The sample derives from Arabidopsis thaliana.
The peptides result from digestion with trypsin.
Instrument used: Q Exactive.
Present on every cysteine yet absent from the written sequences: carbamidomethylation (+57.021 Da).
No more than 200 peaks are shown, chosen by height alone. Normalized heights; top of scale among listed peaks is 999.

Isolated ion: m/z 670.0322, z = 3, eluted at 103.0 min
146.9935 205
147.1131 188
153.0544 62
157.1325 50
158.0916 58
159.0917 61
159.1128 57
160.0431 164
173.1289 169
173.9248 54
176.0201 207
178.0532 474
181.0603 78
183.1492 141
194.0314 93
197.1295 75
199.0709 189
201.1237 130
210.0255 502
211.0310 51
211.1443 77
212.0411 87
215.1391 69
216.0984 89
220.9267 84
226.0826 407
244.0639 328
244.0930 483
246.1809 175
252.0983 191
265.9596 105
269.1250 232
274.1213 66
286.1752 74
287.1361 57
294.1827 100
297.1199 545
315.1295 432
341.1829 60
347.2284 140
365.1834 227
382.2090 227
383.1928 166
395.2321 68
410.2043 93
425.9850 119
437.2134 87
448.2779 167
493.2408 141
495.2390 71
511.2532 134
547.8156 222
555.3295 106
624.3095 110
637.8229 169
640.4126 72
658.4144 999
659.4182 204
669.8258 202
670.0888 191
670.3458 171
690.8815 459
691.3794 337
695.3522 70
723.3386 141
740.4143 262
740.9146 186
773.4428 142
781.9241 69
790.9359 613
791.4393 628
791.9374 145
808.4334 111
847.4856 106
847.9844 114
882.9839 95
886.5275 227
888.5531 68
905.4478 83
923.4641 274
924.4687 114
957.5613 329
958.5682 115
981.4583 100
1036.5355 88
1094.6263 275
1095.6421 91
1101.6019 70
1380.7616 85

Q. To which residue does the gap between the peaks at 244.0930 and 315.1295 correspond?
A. The residue matching the gap of 71.0365 is alanine (A), residue mass 71.0371.

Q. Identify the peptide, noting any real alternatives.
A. ENAITVGTQHALDPLTTVK
Match confidence: high

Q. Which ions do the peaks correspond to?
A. 147.1131 y1 | 246.1809 y2 | 347.2284 y3 | 448.2779 y4 | 658.4144 y6 | 773.4428 y7 | 886.5275 y8 | 957.5613 y9 | 1094.6263 y10 | 547.8156 y10++ | 1380.7616 y13 | 690.8815 y13++ | 740.4143 y14++ | 790.9359 y15++ | 847.4856 y16++ | 244.0930 b2 | 315.1295 b3 | 640.4126 y6-H2O | 781.9241 y15-H2O++ | 226.0826 b2-H2O | 297.1199 b3-H2O | 410.2043 b4-H2O | 511.2532 b5-H2O | 216.0984 a2 | 287.1361 a3 | 173.1289 internal TV-CO | 183.1492 internal PL-CO | 197.1295 internal IT-H2O | 201.1237 internal TV | 211.1443 internal PL | 215.1391 internal IT | 286.1752 internal AIT | 437.2134 internal HALD | 659.4182 y6 13C | 691.3794 y13++ 13C | 740.9146 y14++ 13C | 791.4393 y15++ 13C | 791.9374 y15++ 13C2 | 847.9844 y16++ 13C | 958.5682 y9 13C

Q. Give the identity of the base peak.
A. The signal at m/z 658.4144 is annotated y6: the last 6 residues (PLTTVK), charge 1+.